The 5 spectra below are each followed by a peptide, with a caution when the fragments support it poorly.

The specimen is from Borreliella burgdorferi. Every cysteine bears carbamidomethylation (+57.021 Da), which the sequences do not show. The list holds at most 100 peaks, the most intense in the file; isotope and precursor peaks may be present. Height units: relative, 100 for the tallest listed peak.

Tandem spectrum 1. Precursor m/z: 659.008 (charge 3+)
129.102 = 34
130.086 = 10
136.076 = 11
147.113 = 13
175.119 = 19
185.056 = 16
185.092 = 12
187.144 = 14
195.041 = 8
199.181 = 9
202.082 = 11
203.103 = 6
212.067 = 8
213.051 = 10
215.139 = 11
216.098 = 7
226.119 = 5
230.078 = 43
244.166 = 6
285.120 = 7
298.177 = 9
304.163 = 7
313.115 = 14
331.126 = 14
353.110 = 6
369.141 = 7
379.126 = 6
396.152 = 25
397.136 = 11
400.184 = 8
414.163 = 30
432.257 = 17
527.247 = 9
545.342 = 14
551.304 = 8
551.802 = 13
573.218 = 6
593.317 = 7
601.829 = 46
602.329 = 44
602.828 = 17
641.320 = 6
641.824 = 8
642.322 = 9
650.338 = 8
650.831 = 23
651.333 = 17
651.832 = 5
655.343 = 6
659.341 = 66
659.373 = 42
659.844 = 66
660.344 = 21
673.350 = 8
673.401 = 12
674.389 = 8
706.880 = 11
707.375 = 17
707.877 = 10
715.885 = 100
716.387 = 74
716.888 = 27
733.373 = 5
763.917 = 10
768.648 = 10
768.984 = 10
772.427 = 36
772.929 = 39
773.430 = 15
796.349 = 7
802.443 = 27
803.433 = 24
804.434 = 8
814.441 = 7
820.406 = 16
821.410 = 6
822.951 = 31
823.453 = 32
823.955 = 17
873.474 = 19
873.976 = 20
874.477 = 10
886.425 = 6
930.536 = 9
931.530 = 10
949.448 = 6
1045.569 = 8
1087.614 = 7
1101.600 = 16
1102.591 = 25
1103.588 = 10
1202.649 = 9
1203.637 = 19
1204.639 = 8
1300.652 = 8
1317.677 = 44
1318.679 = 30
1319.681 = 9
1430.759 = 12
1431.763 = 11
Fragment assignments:
- 175.119: y1
- 304.163: y2
- 432.257: y3
- 545.342: y4
- 673.401: y5
- 802.443: y6
- 930.536: y7
- 1045.569: y8
- 1102.591: y9
- 551.802: y9²⁺
- 1203.637: y10
- 1317.677: y11
- 1430.759: y12
- 715.885: y12²⁺
- 772.427: y13²⁺
- 822.951: y14²⁺
- 873.474: y15²⁺
- 230.078: b2
- 331.126: b3
- 593.317: y10-H2O²⁺
- 1300.652: y11-NH3
- 650.338: y11-H2O²⁺
- 650.831: y11-NH3²⁺
- 706.880: y12-H2O²⁺
- 707.375: y12-NH3²⁺
- 763.917: y13-NH3²⁺
- 814.441: y14-NH3²⁺
- 212.067: b2-H2O
- 213.051: b2-NH3
- 313.115: b3-H2O
- 414.163: b4-H2O
- 527.247: b5-H2O
- 641.320: b6-NH3
- 202.082: a2
- 185.092: int TT-H2O
- 187.144: int TI-CO
- 203.103: int TT
- 215.139: int TI
- 216.098: int NT
- 651.333: y11-NH3²⁺ 13C
- 651.832: y11-NH3²⁺ 13C2
- 707.877: y12-NH3²⁺ 13C
- 716.387: y12²⁺ 13C
- 716.888: y12²⁺ 13C2
- 772.929: y13²⁺ 13C
- 773.430: y13²⁺ 13C2
- 823.453: y14²⁺ 13C
- 823.955: y14²⁺ 13C2
- 873.976: y15²⁺ 13C
- 874.477: y15²⁺ 13C2
- 931.530: y7 13C
- 1103.588: y9 13C
- 1204.639: y10 13C
- 1318.679: y11 13C
- 1319.681: y11 13C2
- 1431.763: y12 13C
Peptide candidates: {"DNTTIINTGN[Deamidated]KEQIKER": 0.60, "DNTTIIN[Deamidated]TGNKEQIKER": 0.40}

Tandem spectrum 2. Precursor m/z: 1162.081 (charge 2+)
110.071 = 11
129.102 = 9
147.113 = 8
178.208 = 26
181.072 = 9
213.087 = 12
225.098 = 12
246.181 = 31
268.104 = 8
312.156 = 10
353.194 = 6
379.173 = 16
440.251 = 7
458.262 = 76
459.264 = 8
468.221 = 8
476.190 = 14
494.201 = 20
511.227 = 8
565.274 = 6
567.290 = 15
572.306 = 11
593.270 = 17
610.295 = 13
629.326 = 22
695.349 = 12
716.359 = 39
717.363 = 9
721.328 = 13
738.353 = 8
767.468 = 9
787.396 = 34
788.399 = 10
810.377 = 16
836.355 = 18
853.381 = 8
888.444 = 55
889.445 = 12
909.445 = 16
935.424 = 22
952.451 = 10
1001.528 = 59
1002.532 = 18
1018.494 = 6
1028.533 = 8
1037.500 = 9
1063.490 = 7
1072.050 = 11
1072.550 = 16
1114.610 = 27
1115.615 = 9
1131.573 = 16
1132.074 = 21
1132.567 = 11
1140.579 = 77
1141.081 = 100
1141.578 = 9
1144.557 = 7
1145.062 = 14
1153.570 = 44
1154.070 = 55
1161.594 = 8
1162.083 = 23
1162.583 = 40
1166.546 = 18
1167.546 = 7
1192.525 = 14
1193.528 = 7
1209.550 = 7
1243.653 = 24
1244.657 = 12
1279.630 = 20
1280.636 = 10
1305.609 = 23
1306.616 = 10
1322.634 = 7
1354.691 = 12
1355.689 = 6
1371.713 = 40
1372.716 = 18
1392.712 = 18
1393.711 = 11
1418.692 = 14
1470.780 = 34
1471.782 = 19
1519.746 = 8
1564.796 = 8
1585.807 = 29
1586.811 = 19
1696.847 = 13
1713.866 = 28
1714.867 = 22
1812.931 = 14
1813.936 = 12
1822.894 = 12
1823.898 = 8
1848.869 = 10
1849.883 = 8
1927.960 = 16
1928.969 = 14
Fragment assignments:
- 147.113: y1
- 246.181: y2
- 458.262: y4
- 572.306: y5
- 629.326: y6
- 716.359: y7
- 787.396: y8
- 888.444: y9
- 1001.528: y10
- 1114.610: y11
- 1243.653: y12
- 1371.713: y13
- 1470.780: y14
- 1585.807: y15
- 1072.550: y20²⁺
- 1209.550: b10
- 1322.634: b11
- 129.102: y1-H2O
- 440.251: y4-H2O
- 1354.691: y13-NH3
- 1696.847: y16-H2O
- 1192.525: b10-NH3
- 1305.609: b11-NH3
- 1418.692: b12-NH3
- 1519.746: b13-NH3
- 1848.869: b17-NH3
- 1153.570: p-NH3²⁺
- 1162.083: p²⁺
- 213.087: int PD
- 312.156: int PDV
- 110.071: imm(H)
- 459.264: y4 13C
- 717.363: y7 13C
- 788.399: y8 13C
- 889.445: y9 13C
- 1002.532: y10 13C
- 1115.615: y11 13C
- 1154.070: p-NH3²⁺ 13C
- 1162.583: p²⁺ 13C
- 1193.528: b10-NH3 13C
- 1244.657: y12 13C
- 1306.616: b11-NH3 13C
- 1355.689: y13-NH3 13C
- 1372.716: y13 13C
- 1471.782: y14 13C
- 1586.811: y15 13C
- 1849.883: b17-NH3 13C
Peptide candidates: {"[Acetyl]-HSKDVQ[Deamidated]DVQEILTASGNPDVK": 0.90}
PTMs: acetylation on the N-terminus and deamidation on Q6
Calculated mass: 2322.1339 Da
Explained intensity: 54%
Cleavages seen: 15 of 20
Order not fixed by the main ion series: S2-Q6, P18-D19

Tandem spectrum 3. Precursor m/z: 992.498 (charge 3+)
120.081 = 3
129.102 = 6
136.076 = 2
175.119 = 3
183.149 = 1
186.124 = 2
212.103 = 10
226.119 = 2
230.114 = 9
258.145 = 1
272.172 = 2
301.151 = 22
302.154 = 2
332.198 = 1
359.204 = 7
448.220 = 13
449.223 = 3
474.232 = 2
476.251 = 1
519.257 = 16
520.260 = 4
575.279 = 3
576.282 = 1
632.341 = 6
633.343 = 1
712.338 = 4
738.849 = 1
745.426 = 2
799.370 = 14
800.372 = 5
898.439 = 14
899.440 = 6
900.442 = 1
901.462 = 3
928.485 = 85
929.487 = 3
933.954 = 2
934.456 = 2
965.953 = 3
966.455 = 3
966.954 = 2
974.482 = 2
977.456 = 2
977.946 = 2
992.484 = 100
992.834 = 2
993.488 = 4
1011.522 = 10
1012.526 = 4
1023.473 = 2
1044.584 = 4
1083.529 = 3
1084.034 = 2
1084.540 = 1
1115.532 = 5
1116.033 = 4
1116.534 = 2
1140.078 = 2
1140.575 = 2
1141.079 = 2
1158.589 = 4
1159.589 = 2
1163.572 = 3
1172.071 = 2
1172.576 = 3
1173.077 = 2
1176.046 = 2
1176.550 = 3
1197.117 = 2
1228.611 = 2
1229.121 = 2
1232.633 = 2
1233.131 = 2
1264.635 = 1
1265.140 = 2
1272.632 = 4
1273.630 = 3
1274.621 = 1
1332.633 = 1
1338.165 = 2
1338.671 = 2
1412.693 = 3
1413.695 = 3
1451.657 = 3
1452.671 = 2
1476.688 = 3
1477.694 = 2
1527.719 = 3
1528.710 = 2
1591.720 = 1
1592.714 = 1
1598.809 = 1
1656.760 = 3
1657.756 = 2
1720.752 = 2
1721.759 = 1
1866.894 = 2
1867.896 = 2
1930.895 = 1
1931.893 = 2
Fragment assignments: none
Peptide candidates: unassigned

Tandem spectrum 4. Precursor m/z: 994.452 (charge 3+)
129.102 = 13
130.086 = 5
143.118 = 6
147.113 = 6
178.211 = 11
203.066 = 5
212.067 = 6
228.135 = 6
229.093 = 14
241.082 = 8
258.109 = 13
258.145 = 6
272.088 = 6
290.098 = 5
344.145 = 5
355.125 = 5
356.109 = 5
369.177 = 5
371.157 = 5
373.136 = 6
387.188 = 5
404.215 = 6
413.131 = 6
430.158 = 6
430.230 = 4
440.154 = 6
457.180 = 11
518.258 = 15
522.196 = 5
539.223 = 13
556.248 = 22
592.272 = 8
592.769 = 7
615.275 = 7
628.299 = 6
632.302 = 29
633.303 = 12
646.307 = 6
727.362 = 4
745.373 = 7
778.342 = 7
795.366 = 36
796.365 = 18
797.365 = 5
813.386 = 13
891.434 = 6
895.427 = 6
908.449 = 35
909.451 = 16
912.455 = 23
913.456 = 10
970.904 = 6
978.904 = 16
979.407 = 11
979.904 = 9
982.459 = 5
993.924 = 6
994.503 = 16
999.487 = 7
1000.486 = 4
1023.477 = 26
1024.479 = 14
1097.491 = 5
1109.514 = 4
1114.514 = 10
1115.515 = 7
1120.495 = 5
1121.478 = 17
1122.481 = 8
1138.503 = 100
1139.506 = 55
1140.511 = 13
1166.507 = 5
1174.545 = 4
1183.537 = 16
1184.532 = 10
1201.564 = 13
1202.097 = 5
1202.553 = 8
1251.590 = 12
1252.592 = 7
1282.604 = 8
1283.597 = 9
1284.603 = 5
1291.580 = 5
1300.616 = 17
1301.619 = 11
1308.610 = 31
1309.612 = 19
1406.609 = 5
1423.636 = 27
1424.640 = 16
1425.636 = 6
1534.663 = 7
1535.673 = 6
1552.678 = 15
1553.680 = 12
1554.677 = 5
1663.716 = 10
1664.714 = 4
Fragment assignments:
- 147.113: y1
- 404.215: y3
- 518.258: y4
- 632.302: y5
- 795.366: y6
- 908.449: y7
- 1023.477: y8
- 1138.503: y9
- 1251.590: y10
- 1308.610: y11
- 1423.636: y12
- 1552.678: y13
- 229.093: b2
- 457.180: b4
- 556.248: b5
- 813.386: b7
- 912.455: b8
- 999.487: b9
- 1114.514: b10
- 1300.616: b12
- 129.102: y1-H2O
- 130.086: y1-NH3
- 258.145: y2-H2O
- 387.188: y3-NH3
- 615.275: y5-NH3
- 778.342: y6-NH3
- 1120.495: y9-H2O
- 1121.478: y9-NH3
- 1291.580: y11-NH3
- 1406.609: y12-NH3
- 1534.663: y13-H2O
- 1663.716: y14-NH3
- 212.067: b2-NH3
- 440.154: b4-NH3
- 539.223: b5-NH3
- 895.427: b8-NH3
- 982.459: b9-NH3
- 1097.491: b10-NH3
- 1183.537: b11-H2O
- 592.272: b11-H2O²⁺
- 1282.604: b12-H2O
- 1283.597: b12-NH3
- 1166.507: b21-NH3²⁺
- 203.066: int SD
- 228.135: int VQ
- 258.109: int QE
- 272.088: int SDS-H2O
- 290.098: int SDS
- 344.145: int LN[Deamidated]D
- 355.125: int QED-H2O
- 373.136: int QED
- 430.158: int QEDG
- 592.769: b11-H2O²⁺ 13C
- 633.303: y5 13C
- 796.365: y6 13C
- 797.365: y6 13C2
- 909.451: y7 13C
- 913.456: b8 13C
- 1000.486: b9 13C
- 1024.479: y8 13C
- 1115.515: b10 13C
- 1122.481: y9-NH3 13C
- 1139.506: y9 13C
- 1140.511: y9 13C2
- 1184.532: b11-H2O 13C
- 1252.592: y10 13C
- 1284.603: b12-NH3 13C
- 1301.619: b12 13C
- 1309.612: y11 13C
- 1424.640: y12 13C
- 1425.636: y12 13C2
- 1535.673: y13-H2O 13C
- 1553.680: y13 13C
- 1554.677: y13 13C2
- 1664.714: y14-NH3 13C
Peptide candidates: {"NNNNVKEVSDSVQEDGLN[Deamidated]DLYNNQEK at M+1": 0.99}
PTMs: deamidation on N18
Calculated mass: 2979.3330 Da
Explained intensity: 84%
Cleavages seen: 20 of 25
Order not fixed by the main ion series: K6-E7, S11-V12, Q24-E25

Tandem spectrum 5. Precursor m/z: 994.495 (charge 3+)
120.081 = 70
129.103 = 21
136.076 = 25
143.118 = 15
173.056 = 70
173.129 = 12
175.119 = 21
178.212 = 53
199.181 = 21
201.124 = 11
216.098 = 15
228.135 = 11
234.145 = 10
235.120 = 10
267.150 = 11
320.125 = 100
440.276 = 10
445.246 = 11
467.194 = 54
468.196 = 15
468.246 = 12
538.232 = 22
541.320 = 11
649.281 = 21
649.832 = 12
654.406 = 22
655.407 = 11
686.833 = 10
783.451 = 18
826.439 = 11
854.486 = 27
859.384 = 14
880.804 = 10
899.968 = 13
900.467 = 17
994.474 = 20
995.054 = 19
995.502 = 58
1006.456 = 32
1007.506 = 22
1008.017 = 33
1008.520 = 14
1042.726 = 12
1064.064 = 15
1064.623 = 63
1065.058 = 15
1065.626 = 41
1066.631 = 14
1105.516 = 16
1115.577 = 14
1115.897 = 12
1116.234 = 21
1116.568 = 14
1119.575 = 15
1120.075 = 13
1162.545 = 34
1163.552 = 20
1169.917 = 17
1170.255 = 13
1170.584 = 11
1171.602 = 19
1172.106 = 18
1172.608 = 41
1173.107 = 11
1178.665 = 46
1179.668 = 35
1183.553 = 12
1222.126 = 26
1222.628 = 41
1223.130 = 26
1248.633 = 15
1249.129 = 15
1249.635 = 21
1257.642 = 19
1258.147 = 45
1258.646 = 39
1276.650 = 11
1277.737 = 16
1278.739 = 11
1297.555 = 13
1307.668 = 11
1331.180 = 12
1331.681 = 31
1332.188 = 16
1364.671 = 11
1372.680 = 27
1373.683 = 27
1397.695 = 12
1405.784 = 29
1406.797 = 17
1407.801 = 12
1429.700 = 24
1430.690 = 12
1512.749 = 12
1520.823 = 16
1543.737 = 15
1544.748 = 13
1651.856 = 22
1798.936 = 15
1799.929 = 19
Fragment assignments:
- 175.119: y1
- 440.276: y3
- 541.320: y4
- 654.406: y5
- 783.451: y6
- 854.486: y7
- 1064.623: y9
- 1178.665: y10
- 1277.737: y11
- 1405.784: y12
- 1520.823: y13
- 1651.856: y14
- 826.439: y14²⁺
- 1798.936: y15
- 899.968: y15²⁺
- 1007.506: y17²⁺
- 1064.064: y18²⁺
- 1171.602: y20²⁺
- 1222.126: y21²⁺
- 1257.642: y22²⁺
- 1331.180: y23²⁺
- 1119.575: y19-NH3²⁺
- 1248.633: y22-H2O²⁺
- 120.081: imm(F)
- 655.407: y5 13C
- 900.467: y15²⁺ 13C
- 1008.017: y17²⁺ 13C
- 1008.520: y17²⁺ 13C2
- 1065.626: y9 13C
- 1066.631: y9 13C2
- 1120.075: y19-NH3²⁺ 13C
- 1172.106: y20²⁺ 13C
- 1172.608: y20²⁺ 13C2
- 1173.107: y20²⁺ 13C3
- 1179.668: y10 13C
- 1222.628: y21²⁺ 13C
- 1223.130: y21²⁺ 13C2
- 1249.129: y22-H2O²⁺ 13C
- 1249.635: y22-H2O²⁺ 13C2
- 1258.147: y22²⁺ 13C
- 1258.646: y22²⁺ 13C2
- 1278.739: y11 13C
- 1331.681: y23²⁺ 13C
- 1332.188: y23²⁺ 13C2
- 1406.797: y12 13C
- 1407.801: y12 13C2
- 1799.929: y15 13C
Peptide candidates: {"[Acetyl]-EFFATSQLSQFMDQVNPLAELTHKR at M+2": 0.99}
PTMs: acetylation on the N-terminus
Calculated mass: 2978.4596 Da
Explained intensity: 50%
Cleavages seen: 19 of 24
Order not fixed by the main ion series: E1-F2, S6-Q7, S9-Q10, P17-L18, H23-K24